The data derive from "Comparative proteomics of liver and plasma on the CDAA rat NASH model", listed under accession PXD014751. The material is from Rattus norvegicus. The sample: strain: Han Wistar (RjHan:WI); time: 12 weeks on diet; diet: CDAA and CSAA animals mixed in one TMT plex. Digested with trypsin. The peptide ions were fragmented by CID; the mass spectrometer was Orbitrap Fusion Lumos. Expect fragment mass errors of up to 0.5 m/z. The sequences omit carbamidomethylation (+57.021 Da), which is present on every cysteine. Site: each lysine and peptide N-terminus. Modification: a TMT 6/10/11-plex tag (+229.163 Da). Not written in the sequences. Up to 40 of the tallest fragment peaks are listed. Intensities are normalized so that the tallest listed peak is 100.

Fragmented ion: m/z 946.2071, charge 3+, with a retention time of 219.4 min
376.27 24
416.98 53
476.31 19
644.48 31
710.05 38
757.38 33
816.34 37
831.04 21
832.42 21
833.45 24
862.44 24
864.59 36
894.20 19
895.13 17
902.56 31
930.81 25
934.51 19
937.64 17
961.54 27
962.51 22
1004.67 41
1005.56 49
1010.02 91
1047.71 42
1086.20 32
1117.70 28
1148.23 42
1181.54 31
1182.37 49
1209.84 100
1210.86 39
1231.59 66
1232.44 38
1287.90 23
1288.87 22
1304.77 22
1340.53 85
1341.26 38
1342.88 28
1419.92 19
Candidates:
- FVGGSGQVSEQIMGLLGDKVK [confident, 99%]
Calculated monoisotopic mass: 2835.6137 Da
Matched intensity: 32%
Species: Rattus norvegicus
Precursor neutral mass: 2835.599 Da
Identified fragments:
376.27 → y1
416.98 → y3++
476.31 → b2
644.48 → b11-H2O++ or y8++
710.05 → b12++
832.42 → y3
862.44 → b7
961.54 → b8
1004.67 → y5
1117.70 → y6
1181.54 → y19++ or b19++
1231.59 → b20++
1287.90 → y8
1288.87 → y8 13C